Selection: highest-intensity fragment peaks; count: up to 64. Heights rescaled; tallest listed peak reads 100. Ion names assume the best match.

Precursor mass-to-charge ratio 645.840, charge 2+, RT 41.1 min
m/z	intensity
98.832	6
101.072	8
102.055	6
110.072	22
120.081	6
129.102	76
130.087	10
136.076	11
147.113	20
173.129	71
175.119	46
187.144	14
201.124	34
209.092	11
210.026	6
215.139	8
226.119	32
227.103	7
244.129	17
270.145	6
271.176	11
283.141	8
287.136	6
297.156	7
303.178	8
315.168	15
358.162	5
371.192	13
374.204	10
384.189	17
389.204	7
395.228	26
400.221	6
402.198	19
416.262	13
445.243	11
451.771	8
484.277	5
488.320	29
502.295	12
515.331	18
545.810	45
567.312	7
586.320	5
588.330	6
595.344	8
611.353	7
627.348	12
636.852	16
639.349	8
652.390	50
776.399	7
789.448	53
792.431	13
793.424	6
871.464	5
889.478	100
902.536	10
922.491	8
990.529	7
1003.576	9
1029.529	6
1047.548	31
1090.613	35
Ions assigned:
147.11,y1
567.31,y5
792.43,y7
889.48,y8
445.24,y8^2+
990.53,y9
1047.55,y10
588.33,y11^2+
244.13,b2
402.20,b4
129.10,y1-H2O
130.09,y1-NH3
871.46,y8-H2O
1029.53,y10-H2O
226.12,b2-H2O
227.10,b2-NH3
283.14,b3-H2O
384.19,b4-H2O
374.20,a4
101.07,immonium Q
120.08,immonium F
Sequence: DKGTPPQFSSVK (0.99)
Calculated mass: 1289.6616 Da
Backbone bonds with an ion: 7 of 11
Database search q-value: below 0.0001
Protein match: Protocadherin Fat 1 (FAT1, Q14517)
Position in protein: 340-351
Protein's organism: Homo sapiens
Stretches of unproven order: P6-Q7, F8-V11

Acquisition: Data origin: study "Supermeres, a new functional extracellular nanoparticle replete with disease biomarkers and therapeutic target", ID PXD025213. Sample organism: Homo sapiens. Digestion protease: trypsin. These are HCD spectra acquired on Q Exactive Plus.